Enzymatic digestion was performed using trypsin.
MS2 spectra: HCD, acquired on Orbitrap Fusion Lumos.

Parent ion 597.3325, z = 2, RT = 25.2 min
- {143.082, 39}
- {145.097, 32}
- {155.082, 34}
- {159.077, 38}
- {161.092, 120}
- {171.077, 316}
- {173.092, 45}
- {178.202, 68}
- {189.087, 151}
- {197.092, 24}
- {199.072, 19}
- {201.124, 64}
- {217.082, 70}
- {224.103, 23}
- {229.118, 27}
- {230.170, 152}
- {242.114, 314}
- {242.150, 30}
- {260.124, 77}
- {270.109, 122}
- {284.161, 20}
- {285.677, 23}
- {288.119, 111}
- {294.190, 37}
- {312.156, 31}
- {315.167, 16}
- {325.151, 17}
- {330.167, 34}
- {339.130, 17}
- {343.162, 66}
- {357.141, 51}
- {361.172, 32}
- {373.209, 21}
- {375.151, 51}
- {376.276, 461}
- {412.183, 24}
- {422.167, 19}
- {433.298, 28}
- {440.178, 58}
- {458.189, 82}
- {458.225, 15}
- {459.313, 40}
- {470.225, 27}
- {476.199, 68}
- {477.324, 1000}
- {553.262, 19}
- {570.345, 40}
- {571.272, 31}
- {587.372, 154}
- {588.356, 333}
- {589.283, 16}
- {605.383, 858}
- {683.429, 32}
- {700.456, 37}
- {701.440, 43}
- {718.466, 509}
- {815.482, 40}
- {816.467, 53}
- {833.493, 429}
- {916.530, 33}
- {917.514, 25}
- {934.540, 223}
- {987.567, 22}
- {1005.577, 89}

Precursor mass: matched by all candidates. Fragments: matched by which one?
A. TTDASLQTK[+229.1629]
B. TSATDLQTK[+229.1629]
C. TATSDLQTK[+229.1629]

Choice B, TSATDLQTK[+229.1629].

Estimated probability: 99%
Marked peaks:
  477.324 y2+
  605.383 y3+
  718.466 y4+
  376.276 y1+
  833.493 y5+
  588.356 y3-NH3+
  171.077 b2-H2O+
  242.114 b3-H2O+
  934.540 y6+
  587.372 y3-H2O+
  230.170 tag ion
  189.087 b2+
  270.109 internal-ATD-H2O
  161.092 a2+
  288.119 internal-ATD
  1005.577 y7+
  458.189 b5-H2O+
  260.124 b3+
  217.082 internal-TD
  476.199 b5+
  343.162 b4-H2O+
  201.124 internal-DL-CO
  816.467 y5-NH3+
  375.151 internal-SATD
  173.092 internal-AT
  701.440 y4-NH3+
  815.482 y5-H2O+
  459.313 y2-H2O+
  159.077 internal-SA
  700.456 y4-H2O+
  155.082 internal-AT-H2O
  330.167 internal-TDL
  916.530 y6-H2O+
  361.172 b4+
  145.097 internal-AT-CO
  312.156 internal-TDL-H2O
  571.272 b6-H2O+
  242.150 internal-LQ
  229.118 internal-DL
  917.514 y6-NH3+
  987.567 y7-H2O+
  199.072 internal-TD-H2O
  589.283 b6+
  458.225 internal-TDLQ